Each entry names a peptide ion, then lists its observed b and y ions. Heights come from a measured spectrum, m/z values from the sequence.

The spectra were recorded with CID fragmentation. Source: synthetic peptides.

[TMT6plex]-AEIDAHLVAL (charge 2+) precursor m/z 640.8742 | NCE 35
433.732 Th, 42 "b6++"
490.774 Th, 82 "y9++"
539.808 Th, 100 "b8++"
575.327 Th, 98 "b9++"
623.388 Th, 7 "y6"
658.361 Th, 14 "b4"
729.398 Th, 6 "b5"
866.457 Th, 5 "b6"
979.541 Th, 2 "b7"

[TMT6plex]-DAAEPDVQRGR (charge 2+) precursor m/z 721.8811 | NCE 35
232.140 Th, 3 "y2"
345.197 Th, 26 "b1"
388.242 Th, 3 "y3"
416.234 Th, 7 "b2"
478.749 Th, 4 "y8++"
487.271 Th, 19 "b3"
514.268 Th, 3 "y9++"
516.300 Th, 3 "y4"
549.786 Th, 100 "y10++"
606.315 Th, 11 "b9++"
615.369 Th, 69 "y5"
616.314 Th, 95 "b4"
634.825 Th, 16 "b10++"
730.395 Th, 1 "y6"
827.448 Th, 58 "y7"
828.394 Th, 92 "b6"
927.462 Th, 1 "b7"
956.491 Th, 3 "y8"
1027.528 Th, 4 "y9"
1055.521 Th, 3 "b8"
1098.565 Th, 19 "y10"
1211.622 Th, 4 "b9"
1268.643 Th, 8 "b10"

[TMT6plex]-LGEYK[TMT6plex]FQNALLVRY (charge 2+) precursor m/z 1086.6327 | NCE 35
338.182 Th, 3 "y2"
343.254 Th, 7 "b1"
400.276 Th, 4 "b2"
437.251 Th, 3 "y3"
529.318 Th, 14 "b3"
550.335 Th, 5 "y4"
662.887 Th, 5 "b7++"
663.419 Th, 9 "y5"
692.382 Th, 5 "b4"
719.908 Th, 22 "b8++"
734.456 Th, 26 "y6"
740.945 Th, 16 "y10++"
755.427 Th, 34 "b9++"
811.969 Th, 51 "b10++"
822.477 Th, 24 "y11++"
848.499 Th, 19 "y7"
868.511 Th, 43 "b11++"
886.998 Th, 5 "y12++"
915.509 Th, 32 "y13++"
918.045 Th, 15 "b12++"
976.557 Th, 9 "y8"
996.096 Th, 100 "b13++"
1049.640 Th, 16 "b5"
1123.626 Th, 22 "y9"
1196.708 Th, 8 "b6"
1324.767 Th, 11 "b7"
1438.809 Th, 11 "b8"
1480.884 Th, 11 "y10"
1509.847 Th, 8 "b9"
1622.931 Th, 7 "b10"
1643.947 Th, 15 "y11"
1736.015 Th, 5 "b11"
1772.990 Th, 1 "y12"
1830.011 Th, 16 "y13"
1835.083 Th, 5 "b12"

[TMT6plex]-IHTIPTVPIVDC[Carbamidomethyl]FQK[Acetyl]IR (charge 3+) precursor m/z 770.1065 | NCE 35
288.203 Th, 4 "y2"
291.184 Th, 1 "b3++"
343.254 Th, 3 "b1"
347.726 Th, 3 "b4++"
396.252 Th, 1 "b5++"
446.776 Th, 3 "b6++"
447.237 Th, 4 "y6++"
458.309 Th, 10 "y3"
480.313 Th, 2 "b2"
496.311 Th, 21 "b7++"
504.750 Th, 2 "y7++"
544.837 Th, 5 "b8++"
554.284 Th, 3 "y8++"
581.361 Th, 5 "b3"
586.367 Th, 9 "y4"
601.379 Th, 14 "b9++"
610.826 Th, 1 "y9++"
650.913 Th, 10 "b10++"
659.353 Th, 100 "y10++"
694.445 Th, 64 "b4"
708.427 Th, 7 "b11++"
708.887 Th, 16 "y11++"
733.436 Th, 10 "y5"
788.442 Th, 4 "b12++"
791.498 Th, 2 "b5"
807.937 Th, 60 "y13++"
861.976 Th, 7 "b13++"
864.479 Th, 1 "y14++"
892.545 Th, 3 "b6"
893.466 Th, 11 "y6"
915.003 Th, 1 "y15++"
926.005 Th, 20 "b14++"
983.533 Th, 1 "y16++"
991.614 Th, 47 "b7"
1008.493 Th, 24 "y7"
1011.058 Th, 16 "b15++"
1067.600 Th, 49 "b16++"
1107.562 Th, 13 "y8"
1201.751 Th, 2 "b9"
1220.646 Th, 3 "y9"
1300.819 Th, 2 "b10"
1317.698 Th, 34 "y10"

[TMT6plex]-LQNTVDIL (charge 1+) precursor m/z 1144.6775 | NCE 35
343.254 Th, 2 "b1"
471.313 Th, 4 "b2"
585.356 Th, 5 "b3"
686.403 Th, 12 "b4"
785.472 Th, 17 "b5"
802.430 Th, 2 "y7"
900.499 Th, 100 "b6"
1013.583 Th, 59 "b7"

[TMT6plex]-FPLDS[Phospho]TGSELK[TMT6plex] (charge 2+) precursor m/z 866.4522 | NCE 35
376.276 Th, 100 "y1"
377.239 Th, 66 "b1"
381.732 Th, 4 "y5++"
432.255 Th, 3 "y6++"
474.291 Th, 18 "b2"
489.360 Th, 30 "y2"
515.755 Th, 13 "y7++"
573.268 Th, 5 "y8++"
587.375 Th, 9 "b3"
618.402 Th, 14 "y3"
629.810 Th, 12 "y9++"
702.402 Th, 98 "b4"
705.434 Th, 13 "y4"
762.456 Th, 48 "y5"
869.401 Th, 2 "b5"
970.448 Th, 4 "b6"
1027.470 Th, 6 "b7"
1030.502 Th, 32 "y7"
1114.502 Th, 4 "b8"
1145.529 Th, 11 "y8"
1243.545 Th, 10 "b9"
1258.613 Th, 48 "y9"
1355.666 Th, 46 "y10"
1356.629 Th, 36 "b10"

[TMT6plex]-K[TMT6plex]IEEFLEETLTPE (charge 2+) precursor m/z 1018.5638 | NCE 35
609.879 Th, 3 "b6++"
674.400 Th, 5 "b7++"
738.921 Th, 14 "b8++"
789.445 Th, 29 "b9++"
829.555 Th, 2 "b3"
845.987 Th, 30 "b10++"
896.511 Th, 100 "b11++"
945.037 Th, 1 "b12++"
958.597 Th, 3 "b4"
1105.666 Th, 1 "b5"
1218.750 Th, 2 "b6"
1347.792 Th, 3 "b7"
1476.835 Th, 3 "b8"
1577.883 Th, 2 "b9"
1690.967 Th, 3 "b10"
1792.014 Th, 7 "b11"